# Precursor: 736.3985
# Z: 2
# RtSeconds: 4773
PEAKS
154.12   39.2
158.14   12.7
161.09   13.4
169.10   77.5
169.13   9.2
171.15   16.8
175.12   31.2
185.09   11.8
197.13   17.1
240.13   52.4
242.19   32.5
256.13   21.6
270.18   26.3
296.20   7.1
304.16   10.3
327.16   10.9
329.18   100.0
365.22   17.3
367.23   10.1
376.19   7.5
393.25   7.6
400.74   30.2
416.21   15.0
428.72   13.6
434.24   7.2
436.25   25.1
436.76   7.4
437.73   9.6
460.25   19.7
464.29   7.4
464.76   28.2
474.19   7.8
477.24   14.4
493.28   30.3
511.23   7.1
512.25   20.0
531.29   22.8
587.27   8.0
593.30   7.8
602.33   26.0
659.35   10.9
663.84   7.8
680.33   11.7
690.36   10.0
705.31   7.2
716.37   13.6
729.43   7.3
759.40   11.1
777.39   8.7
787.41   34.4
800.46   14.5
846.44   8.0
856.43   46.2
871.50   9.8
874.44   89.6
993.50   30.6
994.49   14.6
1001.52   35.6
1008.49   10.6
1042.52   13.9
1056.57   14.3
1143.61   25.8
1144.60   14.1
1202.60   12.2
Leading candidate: K[Butyryl]APPPPAAAGGASPAAA, highly likely
Mods: butyrylation on K1; Elemental formula: C66H106N18O20; Theoretical neutral mass: 1470.7831 Da; Matched intensity: 43%; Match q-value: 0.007; Protein match: Sugar phosphate transporter domain-containing protein (CHLRE_01g045550v5, A8HN02); Order not shown by the fragments: K1-A2, P5-A7, P14-A15
Interpreted peaks: 161.09 [y2] | 171.15 [a1] | 240.13 [int(PAA)] | 242.19 [a2] | 256.13 [int(ASP)] | 270.18 [b2] | 327.16 [int(ASPA)] | 329.18 [y4] | 367.23 [b3] | 400.74 [b8 2+] | 416.21 [y5] | 434.24 [int(PPPAA)] | 436.25 [b9 2+] | 460.25 [int(PPPPA)] | 464.29 [b4] | 464.76 [b10 2+] | 493.28 [b11 2+] | 531.29 [int(PPPPAA)] | 729.43 [b7] | 800.46 [b8] | 871.50 [b9] | 1008.49 [y13] | 1056.57 [b12] | 1143.61 [b13] | 1202.60 [y15]

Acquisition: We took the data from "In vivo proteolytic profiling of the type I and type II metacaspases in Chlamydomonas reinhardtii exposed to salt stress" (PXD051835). The sample was prepared from Chlamydomonas reinhardtii. The study maps in vivo protease substrates of the two metacaspases (type I and type II) of the green alga Chlamydomonas reinhardtii under standard conditions and salt stress. Wild type and each metacaspase mutant were differentially labelled at protein N-termini, mixed 1:1, and N-terminal peptides enriched, giving four mixed samples (two mutants by two conditions). Sample details: material: cells; extract: N-terminal peptides enriched by strong cation exchange; mix: wild type (light label) and metacaspase mutant (heavy label). Digestion: trypsin. Tandem mass spectra were obtained on Q Exactive HF by means of HCD fragmentation.